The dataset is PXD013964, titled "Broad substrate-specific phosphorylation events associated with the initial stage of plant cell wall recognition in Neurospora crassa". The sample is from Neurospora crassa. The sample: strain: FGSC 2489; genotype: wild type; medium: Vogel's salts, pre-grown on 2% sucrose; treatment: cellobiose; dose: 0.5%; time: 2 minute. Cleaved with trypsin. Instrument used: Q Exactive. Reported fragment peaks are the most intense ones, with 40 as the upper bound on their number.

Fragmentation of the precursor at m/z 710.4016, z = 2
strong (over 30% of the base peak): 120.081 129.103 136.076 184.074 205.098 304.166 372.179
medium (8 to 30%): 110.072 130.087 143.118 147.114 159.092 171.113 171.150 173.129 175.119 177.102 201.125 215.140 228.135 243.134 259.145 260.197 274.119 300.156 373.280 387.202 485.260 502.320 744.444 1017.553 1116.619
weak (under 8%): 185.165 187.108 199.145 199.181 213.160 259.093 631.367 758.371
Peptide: FGVVSWLEELLK - 0.99
Molecular formula: C69H106N14O18; Calculated monoisotopic mass: 1418.7810 Da; Source protein: Ribosome biogenesis protein Urb1 (NCU16779, V5IMD8); Organism: Neurospora crassa; Neutral mass: 1418.789 Da; Order not shown by the fragments: F1-G2, S5-W6
Assignments: [(120.08, "immonium F"), (129.10, "y1-18"), (130.09, "y1-17"), (147.11, "y1"), (159.09, "immonium W"), (171.15, "int VV-28"), (177.10, "a2"), (187.11, "int VS"), (199.15, "int VV"), (205.10, "b2"), (215.14, "int LE-28"), (243.13, "int LE"), (259.09, "int EE"), (260.20, "y2"), (274.12, "int SW"), (304.17, "b3"), (372.18, "int LEE"), (373.28, "y3"), (387.20, "int SWL"), (485.26, "int LEEL"), (502.32, "y4"), (631.37, "y5"), (744.44, "y6"), (1017.55, "y8"), (1116.62, "y9")]